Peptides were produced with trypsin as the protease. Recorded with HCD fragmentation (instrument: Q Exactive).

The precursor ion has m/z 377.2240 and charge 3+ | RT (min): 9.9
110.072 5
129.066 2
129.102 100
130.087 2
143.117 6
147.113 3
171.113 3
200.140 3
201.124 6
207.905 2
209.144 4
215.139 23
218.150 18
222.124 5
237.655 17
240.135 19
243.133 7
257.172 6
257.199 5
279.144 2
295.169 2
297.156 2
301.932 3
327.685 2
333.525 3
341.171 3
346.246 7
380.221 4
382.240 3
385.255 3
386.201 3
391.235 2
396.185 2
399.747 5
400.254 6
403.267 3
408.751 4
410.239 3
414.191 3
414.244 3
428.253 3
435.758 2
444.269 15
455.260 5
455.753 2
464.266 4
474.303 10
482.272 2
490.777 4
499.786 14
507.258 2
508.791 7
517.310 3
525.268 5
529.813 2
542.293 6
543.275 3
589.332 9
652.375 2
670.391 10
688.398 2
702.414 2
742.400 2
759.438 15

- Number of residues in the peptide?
  9 amino acid residues.

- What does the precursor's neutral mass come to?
  Mass (neutral) 1128.650 Da, computed as (m/z − 1.00728) × 3.

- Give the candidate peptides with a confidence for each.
    LQ(deam)KDLQKQK (prob. 0.99)

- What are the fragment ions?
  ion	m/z
y1-H2O	129.102
y1-NH3	130.087
y1	147.113
a2	215.139
b2	243.133
y6^2+	380.221
y3-H2O	385.255
y3	403.267
b7^2+	428.253
y7-NH3^2+	435.758
y7^2+	444.269
y8-H2O^2+	499.786
y8^2+	508.791
y6	759.438

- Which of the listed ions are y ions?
  y1, y3, y6, y7 and y8.

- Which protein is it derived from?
  cysteine--tRNA ligase (BJF96_g6768, A0A2J8CUM2), residues 781 to 789.